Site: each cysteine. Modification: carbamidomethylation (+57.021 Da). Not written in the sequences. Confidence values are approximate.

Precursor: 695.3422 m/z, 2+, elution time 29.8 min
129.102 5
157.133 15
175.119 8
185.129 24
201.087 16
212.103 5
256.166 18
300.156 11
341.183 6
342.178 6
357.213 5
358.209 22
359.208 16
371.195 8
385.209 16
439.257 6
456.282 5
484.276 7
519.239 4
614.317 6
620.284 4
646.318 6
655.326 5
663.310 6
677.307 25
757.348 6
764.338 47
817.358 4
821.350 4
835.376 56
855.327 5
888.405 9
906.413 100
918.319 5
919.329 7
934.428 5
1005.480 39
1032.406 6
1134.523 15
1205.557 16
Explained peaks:
| m/z | ion |
|---|---|
| 906.41 | y9 |
| 835.38 | y8 |
| 764.34 | y7 |
| 1005.48 | y10 |
| 677.31 | y6 |
| 185.13 | b2 |
| 256.17 | b3 |
| 385.21 | b4 |
| 1205.56 | y12 |
| 201.09 | internal AE |
| 359.21 | y3 |
| 157.13 | a2 |
| 1134.52 | y11 |
| 300.16 | internal AEV |
| 888.41 | y9-H2O |
| 175.12 | y1 |
| 371.20 | internal AEVA |
| 484.28 | b5 |
| 342.18 | y3-NH3 |
| 357.21 | a4 |
| 456.28 | a5 |
| 519.24 | y4 |
| 620.28 | y5 |
| 817.36 | y8-H2O |
Proposed peptide: ALAEVAASGTCPSR
Reliability: 0.99
Modifications: only the fixed ones; Chemical formula: C56H96N18O21S; Precursor mass error: -1.4 ppm; Matched intensity: 82%; Bonds covered: 11 of 13; Protein match: RNA polymerase I specific transcription initiation factor RRN3 (TGME49_238880, S8F4W9); Location: 2182-2195; Organism: Toxoplasma gondii; Precursor neutral mass: 1388.670 Da; Order taken from the database: A1-L2, P12-S13

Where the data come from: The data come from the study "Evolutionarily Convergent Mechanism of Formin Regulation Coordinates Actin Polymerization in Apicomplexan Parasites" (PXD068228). The material is from Toxoplasma gondii ME49. Recorded for this sample: strain: ME49; extract: in-gel tryptic digest. Proteolysis: trypsin. The instrument was Orbitrap Eclipse.